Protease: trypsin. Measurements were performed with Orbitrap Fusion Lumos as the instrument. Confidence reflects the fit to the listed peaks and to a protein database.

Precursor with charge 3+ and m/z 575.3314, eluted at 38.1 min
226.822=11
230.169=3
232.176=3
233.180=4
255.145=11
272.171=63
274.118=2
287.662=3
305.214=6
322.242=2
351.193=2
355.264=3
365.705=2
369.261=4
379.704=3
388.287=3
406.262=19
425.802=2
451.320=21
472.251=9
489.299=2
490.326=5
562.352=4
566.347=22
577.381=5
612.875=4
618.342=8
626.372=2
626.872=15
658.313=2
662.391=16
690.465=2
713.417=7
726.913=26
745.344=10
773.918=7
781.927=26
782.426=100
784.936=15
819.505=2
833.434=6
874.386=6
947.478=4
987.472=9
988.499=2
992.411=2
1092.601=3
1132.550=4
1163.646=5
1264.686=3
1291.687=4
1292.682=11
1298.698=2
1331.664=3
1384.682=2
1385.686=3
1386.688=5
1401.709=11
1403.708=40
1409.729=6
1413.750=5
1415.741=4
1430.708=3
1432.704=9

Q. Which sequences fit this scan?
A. {"(+304.21)-K(+304.21)IESGEAEPR": "99%"}

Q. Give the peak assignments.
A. y2 (272.171); y4 (472.251); y6 (658.313); y7 (745.344); y8 (874.386); y9 (987.472); b1^2 (369.261); b2^2 (425.802); b3^2 (490.326); b5^2 (562.352); b6^2 (626.872); b7^2 (662.391); b8^2 (726.913); y2-NH3 (255.145); intact tag (305.214)

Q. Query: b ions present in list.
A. b1, b2, b3, b5, b6, b7 and b8.

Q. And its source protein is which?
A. TPR-domain containing protein (Bd0847, Q6MPK5), residues 119 to 128.

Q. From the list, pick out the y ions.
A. y2, y4, y6, y7, y8 and y9.